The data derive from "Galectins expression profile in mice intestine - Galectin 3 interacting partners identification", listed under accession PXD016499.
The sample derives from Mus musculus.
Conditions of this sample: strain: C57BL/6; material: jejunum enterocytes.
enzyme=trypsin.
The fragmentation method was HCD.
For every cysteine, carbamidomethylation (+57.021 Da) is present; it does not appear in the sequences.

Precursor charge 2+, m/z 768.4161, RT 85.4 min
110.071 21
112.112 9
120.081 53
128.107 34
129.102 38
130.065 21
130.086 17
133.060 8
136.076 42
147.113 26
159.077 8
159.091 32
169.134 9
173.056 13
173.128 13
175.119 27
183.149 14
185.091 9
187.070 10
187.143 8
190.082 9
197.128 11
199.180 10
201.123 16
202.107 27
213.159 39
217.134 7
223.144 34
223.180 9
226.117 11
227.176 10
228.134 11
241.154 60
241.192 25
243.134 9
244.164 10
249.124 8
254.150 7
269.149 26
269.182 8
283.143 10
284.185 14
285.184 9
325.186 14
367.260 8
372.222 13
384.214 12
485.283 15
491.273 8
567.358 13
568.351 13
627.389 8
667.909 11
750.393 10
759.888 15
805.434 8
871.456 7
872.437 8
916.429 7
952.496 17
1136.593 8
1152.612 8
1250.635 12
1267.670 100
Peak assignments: {"147.113": "y1 +K", "491.273": "y4 +TDK", "805.434": "y7 +NTV", "952.496": "y8 +F", "1152.612": "y10 +SL", "1267.670": "y11 +D", "269.182": "b2 +(+42.01)-II", "384.214": "b3 +D", "129.102": "y1-H2O", "130.086": "y1-NH3", "372.222": "y3-H2O", "1250.635": "y11-NH3", "128.107": "a1", "241.192": "a2", "759.888": "precursor-NH3 2+", "120.081": "F immonium"}
Call: (+42.01)-IIDSLFNTVTDKK - 85%; none of these - 15%
Modifications: acetylation on the N-terminus; Theoretical neutral mass: 1534.8243 Da; Precursor error: -4.3 ppm; Bonds covered: 6 of 12; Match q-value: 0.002; Protein match: UDP-glucose 6-dehydrogenase (Ugdh, O70475); Taxon: Mus musculus; Observed mass: 1534.818 Da; Order not shown by the fragments: I1-I2, S4-L5, N7-V9, T10-K12